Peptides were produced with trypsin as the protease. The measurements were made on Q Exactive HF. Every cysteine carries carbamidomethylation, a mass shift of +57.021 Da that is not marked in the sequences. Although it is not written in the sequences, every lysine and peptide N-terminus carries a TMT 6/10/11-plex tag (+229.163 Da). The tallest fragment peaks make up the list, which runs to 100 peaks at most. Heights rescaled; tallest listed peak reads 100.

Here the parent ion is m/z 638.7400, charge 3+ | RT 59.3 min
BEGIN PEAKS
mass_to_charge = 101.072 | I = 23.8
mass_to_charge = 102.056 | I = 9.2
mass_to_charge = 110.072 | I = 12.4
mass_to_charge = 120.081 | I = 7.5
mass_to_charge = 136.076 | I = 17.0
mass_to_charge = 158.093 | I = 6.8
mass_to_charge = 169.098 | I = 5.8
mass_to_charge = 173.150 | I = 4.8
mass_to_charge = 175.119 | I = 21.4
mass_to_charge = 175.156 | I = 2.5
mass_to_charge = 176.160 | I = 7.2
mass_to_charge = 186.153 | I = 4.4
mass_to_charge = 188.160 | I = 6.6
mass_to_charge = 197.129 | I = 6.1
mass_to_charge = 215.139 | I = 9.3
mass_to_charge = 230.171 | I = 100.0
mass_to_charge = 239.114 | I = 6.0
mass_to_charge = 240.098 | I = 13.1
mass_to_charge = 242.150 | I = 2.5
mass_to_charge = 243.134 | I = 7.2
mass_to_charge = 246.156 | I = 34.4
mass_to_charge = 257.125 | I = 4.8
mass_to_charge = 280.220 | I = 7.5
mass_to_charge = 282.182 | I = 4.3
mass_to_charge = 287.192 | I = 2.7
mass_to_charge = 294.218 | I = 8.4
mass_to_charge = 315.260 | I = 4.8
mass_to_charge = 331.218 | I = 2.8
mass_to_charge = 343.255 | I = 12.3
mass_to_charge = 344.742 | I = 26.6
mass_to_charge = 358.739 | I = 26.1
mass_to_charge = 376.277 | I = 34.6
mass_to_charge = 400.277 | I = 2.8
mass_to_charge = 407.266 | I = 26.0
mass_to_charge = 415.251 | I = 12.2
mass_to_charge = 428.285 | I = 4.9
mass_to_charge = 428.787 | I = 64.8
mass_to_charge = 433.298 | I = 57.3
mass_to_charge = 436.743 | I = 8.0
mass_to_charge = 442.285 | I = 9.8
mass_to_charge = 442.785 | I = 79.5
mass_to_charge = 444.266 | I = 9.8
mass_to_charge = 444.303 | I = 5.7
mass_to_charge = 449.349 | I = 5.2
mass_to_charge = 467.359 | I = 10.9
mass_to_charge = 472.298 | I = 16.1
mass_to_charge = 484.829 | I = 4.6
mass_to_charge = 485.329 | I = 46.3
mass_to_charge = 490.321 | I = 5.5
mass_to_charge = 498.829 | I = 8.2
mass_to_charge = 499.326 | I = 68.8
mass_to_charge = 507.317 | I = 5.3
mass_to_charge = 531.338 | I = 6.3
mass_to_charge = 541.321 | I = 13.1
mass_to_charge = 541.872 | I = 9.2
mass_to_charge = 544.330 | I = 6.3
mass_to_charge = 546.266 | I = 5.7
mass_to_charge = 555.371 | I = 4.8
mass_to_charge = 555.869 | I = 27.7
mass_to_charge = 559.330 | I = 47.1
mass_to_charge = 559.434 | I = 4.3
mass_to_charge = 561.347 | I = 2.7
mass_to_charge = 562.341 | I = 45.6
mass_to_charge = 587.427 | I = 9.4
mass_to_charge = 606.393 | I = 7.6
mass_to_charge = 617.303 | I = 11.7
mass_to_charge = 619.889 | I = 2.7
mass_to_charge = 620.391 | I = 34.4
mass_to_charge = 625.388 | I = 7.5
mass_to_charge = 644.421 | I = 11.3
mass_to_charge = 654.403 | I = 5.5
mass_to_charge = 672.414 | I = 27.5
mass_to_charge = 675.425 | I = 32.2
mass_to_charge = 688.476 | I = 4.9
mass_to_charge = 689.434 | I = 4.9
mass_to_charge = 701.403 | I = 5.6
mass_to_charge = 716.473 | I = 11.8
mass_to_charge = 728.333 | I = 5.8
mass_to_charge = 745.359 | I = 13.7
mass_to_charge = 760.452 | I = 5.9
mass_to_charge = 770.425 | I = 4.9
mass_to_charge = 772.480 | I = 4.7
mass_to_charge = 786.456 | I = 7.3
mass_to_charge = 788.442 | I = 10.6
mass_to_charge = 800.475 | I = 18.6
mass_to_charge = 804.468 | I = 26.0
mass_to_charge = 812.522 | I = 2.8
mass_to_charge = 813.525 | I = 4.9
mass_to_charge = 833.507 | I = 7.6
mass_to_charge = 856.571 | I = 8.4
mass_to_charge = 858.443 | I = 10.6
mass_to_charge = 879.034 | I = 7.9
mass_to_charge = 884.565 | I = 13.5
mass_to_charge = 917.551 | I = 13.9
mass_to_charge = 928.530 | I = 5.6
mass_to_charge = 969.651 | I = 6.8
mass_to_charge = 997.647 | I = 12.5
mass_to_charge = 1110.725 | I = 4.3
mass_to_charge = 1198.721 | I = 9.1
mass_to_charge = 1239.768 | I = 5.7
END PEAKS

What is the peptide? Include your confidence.
  KEPALLELEGK [very strong]

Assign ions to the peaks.
y1 at 376.28, y2 at 433.30, y3 at 562.34, y4 at 675.43, y5 at 804.47, y6 at 917.55, y9 at 1198.72, b1 at 587.43, b1^2+ at 294.22, b2 at 716.47, b2^2+ at 358.74, b3 at 813.53, b3^2+ at 407.27, b4 at 884.57, b4^2+ at 442.79, b5 at 997.65, b5^2+ at 499.33, b6 at 1110.73, b6^2+ at 555.87, b7 at 1239.77, b7^2+ at 620.39, y3-H2O at 544.33, y5-H2O at 786.46, b5-H2O^2+ at 490.32, a1 at 559.43, a2 at 688.48, a4 at 856.57, a5 at 969.65, internal-PA at 169.10, internal-LE-CO at 215.14, internal-LE at 243.13, internal-PAL at 282.18, imm(E) at 102.06, intact tag at 230.17

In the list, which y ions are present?
y1, y2, y3, y4, y5, y6 and y9.

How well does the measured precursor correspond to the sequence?
The error is +9.2 ppm relative to the theoretical m/z of 638.7341.

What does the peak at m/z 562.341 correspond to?
m/z 562.341 represents y3, namely the last 3 residues (EGK), charge 1+.